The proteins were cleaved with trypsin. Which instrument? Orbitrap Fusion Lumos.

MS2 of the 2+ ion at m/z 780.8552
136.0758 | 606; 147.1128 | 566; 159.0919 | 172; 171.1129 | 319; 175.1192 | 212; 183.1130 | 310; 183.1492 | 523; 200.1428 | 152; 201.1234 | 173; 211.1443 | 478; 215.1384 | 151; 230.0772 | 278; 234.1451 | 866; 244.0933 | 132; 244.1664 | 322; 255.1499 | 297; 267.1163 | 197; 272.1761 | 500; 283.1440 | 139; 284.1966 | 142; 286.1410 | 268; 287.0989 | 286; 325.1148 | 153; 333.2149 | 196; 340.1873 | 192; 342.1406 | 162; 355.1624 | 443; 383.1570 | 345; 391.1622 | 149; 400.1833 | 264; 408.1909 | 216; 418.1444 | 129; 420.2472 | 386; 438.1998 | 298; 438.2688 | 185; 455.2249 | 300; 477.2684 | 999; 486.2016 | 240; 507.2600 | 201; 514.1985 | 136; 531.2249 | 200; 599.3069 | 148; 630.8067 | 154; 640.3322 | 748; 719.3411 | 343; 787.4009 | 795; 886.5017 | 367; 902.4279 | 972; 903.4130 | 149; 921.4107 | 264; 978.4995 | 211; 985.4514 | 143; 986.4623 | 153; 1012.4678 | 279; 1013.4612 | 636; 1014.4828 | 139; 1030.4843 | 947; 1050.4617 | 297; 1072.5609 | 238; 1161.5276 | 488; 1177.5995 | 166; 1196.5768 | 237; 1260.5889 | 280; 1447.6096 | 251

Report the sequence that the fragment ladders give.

Taking the precursor at m/z 780.8552 with its charge of 2+, we get a neutral mass of 1559.696 Da.

y ladder, starting at 19.018 for water plus a proton, read from the C-terminus:
y1 147.1128: +128.0950 = K
y2 234.1451: +87.0323 = S
y3 333.2149: +99.0698 = V
y4 420.2472: +87.0323 = S
y5 477.2684: +57.0212 = G
y6 640.3322: +163.0638 = Y
y7 787.4009: +147.0687 = F
y8 902.4279: +115.0270 = D
y9 1030.4843: +128.0564 = Q
y10 1161.5276: +131.0433 = M
y ion 1447.6096: +286.0820 = an unassigned stretch
Intact peptide (MH+) less the final y ion: 113.09 = L/I

b fragments, read from the N-terminus, starting with one proton (1.007):
b2 171.1129: +170.1056 = maybe A + V, or G + L/I; order not shown
b3 286.1410: +115.0281 = D
b4 400.1833: +114.0423 = N
b5 531.2249: +131.0416 = M

Between the cleavages of b 171.1129 and y 1447.6096, by the precursor mass: 57.01 = G

For the matched peptide, LGDNMQDFYGSVSK, the calculated mass is 1559.693 Da. The masses do not tell L from I, so that choice is not read from the ladders.

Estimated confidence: confident, 99%
What each peak is: Y immonium at 136.0758, y_1 at 147.1128, b_2 at 171.1129, internal DN at 230.0772, y_2 at 234.1451, internal QD at 244.0933, b_3 at 286.1410, internal GDN at 287.0989, y_3 at 333.2149, b_4-NH3 at 383.1570, internal QDF at 391.1622, b_4 at 400.1833, y_4 at 420.2472, y_5 at 477.2684, b_5-NH3 at 514.1985, b_5 at 531.2249, y_6 at 640.3322, y_7 at 787.4009, y_8 at 902.4279, y_9-H2O at 1012.4678, y_9-NH3 at 1013.4612, y_9 at 1030.4843, y_10 at 1161.5276, y_13 at 1447.6096